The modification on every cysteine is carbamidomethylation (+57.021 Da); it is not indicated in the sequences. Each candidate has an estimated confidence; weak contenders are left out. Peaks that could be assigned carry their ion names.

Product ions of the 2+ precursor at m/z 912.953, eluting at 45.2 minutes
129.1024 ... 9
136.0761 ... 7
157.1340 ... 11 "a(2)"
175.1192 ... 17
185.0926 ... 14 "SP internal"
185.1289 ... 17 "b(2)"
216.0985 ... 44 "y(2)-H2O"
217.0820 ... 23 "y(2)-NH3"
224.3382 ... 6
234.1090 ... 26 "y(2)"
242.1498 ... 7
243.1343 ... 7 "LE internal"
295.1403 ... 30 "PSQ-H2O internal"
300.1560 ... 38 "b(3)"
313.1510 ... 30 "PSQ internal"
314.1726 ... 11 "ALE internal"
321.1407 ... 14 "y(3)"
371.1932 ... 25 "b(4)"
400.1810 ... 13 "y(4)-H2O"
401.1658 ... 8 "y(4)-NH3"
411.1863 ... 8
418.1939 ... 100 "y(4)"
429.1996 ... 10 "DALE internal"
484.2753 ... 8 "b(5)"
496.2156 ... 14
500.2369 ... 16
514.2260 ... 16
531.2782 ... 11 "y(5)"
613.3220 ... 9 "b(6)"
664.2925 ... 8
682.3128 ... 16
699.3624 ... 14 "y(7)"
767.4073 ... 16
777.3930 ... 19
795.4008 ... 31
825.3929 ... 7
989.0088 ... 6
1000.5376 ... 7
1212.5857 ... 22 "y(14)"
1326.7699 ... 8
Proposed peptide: ALDALEPGTGGGSPALPSQS
Chance of being right: 0.99
Modified residues: none
Bonds covered: 10 of 19
Precursor neutral mass: 1823.891 Da
Residues the ladder does not order: A1-L2, P7-S13, P14-A15, Q19-S20

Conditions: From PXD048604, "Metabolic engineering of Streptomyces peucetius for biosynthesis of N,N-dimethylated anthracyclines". The origin of the sample is Streptomyces peucetius subsp. caesius. Cleaved with trypsin. The fragmentation method was HCD, and the measurements were made on Q Exactive HF.